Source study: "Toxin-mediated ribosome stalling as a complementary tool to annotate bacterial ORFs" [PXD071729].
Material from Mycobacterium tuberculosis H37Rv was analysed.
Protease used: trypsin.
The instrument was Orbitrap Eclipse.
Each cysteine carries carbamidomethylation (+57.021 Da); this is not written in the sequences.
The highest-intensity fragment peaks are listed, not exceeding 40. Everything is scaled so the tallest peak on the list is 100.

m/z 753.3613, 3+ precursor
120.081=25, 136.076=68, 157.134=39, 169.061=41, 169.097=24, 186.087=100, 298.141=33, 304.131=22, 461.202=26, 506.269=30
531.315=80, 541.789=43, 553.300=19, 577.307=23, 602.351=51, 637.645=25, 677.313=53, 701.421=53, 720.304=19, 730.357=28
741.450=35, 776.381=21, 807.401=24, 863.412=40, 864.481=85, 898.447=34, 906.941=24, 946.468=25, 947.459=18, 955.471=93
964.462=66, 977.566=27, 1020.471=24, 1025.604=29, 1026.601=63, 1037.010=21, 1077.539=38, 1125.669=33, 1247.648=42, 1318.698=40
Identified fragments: imm. Y (136.076); b2-NH3 (169.061); int. PA (169.097); b2 (186.087); int. PAE (298.141); int. YPAE (461.202); y6 (677.313); y7 (776.381); y8 (863.412); y17^2 (906.941); y18-H2O^2 (946.468); y18^2 (955.471); y9 (964.462); y19^2 (1037.010); y10 (1077.539); y12 (1247.648); y13 (1318.698)
Top hit: ANYPAEYMAGLLTSVGDDKDK, probability 99%
Formula: C98H152N24O35S; Monoisotopic mass: 2257.0573 Da; Matched intensity: 48%; Precursor neutral mass: 2257.062 Da; Stretches of unproven order: A1-N2, A5-M8, G10-L11, G16-K21
Probably mixed in: IACGQSIPAIAAELYVAPSTVK, charge 3, m/z 753.74; its peaks: y5 (531.315); y6 (602.351); y7 (701.421); b7 (730.357); y8 (864.481); b9 (898.447); y9 (977.566)